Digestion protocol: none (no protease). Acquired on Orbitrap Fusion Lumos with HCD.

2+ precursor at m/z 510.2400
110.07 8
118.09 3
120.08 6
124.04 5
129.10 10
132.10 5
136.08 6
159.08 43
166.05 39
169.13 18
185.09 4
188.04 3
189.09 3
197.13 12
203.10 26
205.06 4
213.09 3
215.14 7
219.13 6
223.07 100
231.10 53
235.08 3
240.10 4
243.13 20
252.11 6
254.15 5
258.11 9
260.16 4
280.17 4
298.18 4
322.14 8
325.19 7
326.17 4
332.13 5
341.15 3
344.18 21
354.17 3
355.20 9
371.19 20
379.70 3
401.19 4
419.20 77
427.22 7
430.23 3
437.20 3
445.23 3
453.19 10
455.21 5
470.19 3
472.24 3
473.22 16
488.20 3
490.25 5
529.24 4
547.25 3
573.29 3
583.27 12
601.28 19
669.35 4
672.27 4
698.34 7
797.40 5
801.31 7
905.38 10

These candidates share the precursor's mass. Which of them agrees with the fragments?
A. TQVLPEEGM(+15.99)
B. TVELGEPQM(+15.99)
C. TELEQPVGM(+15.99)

C
Per candidate, the matched b and y ions number 3 for A, 1 for B and 11 for C.

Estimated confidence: confident
Ions assigned:
159.08,y2-CH4SO
166.05,y1
169.13,int. PV-CO
197.13,int. PV
203.10,a2
205.06,y2-H2O
213.09,b2-H2O
215.14,int. EL-CO
223.07,y2
231.10,b2
240.10,int. EQ-H2O
243.13,int. EL
254.15,int. PVG
258.11,int. EQ
322.14,y3
325.19,int. QPV
326.17,b3-H2O
344.18,b3
355.20,y4-CH4SO
371.19,int. LEQ
401.19,y4-H2O
419.20,y4
445.23,a4
455.21,b4-H2O
473.22,b4
547.25,y5
573.29,a5
583.27,b5-H2O
601.28,b5
698.34,b6
797.40,b7